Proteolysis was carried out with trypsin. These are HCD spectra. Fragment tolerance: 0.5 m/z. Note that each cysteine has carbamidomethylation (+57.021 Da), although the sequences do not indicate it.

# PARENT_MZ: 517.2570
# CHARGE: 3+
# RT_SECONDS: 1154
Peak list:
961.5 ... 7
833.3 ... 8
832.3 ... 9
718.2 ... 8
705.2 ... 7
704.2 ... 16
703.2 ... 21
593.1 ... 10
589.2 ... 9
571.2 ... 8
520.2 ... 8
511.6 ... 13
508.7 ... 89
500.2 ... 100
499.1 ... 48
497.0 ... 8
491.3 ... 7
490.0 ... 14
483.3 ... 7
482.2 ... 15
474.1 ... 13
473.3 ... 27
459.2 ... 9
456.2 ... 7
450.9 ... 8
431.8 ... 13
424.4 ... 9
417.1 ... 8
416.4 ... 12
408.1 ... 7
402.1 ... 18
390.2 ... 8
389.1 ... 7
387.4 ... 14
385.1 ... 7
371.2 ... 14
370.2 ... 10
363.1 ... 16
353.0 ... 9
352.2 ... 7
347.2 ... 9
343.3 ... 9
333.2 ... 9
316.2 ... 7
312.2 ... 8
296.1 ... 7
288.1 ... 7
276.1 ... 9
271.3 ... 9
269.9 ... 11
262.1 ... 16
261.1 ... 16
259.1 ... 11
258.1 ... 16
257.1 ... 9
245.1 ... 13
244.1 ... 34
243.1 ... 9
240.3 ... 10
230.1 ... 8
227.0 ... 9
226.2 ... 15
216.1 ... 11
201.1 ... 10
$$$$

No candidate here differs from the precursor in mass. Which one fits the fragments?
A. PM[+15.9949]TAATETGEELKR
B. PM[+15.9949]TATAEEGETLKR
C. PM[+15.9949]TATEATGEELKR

B = PM[+15.9949]TATAEEGETLKR.

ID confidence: 0.99
Peak identities: 500.2 is b5-H2O or y4-NH3; 703.2 is y6; 511.6 is p-H2O 3+; 416.4 is y3; 589.2 is b6; 424.4 is b8 2+; 832.3 is y7; 571.2 is b6-H2O; 389.1 is a4; 352.2 is y6 2+; 961.5 is y8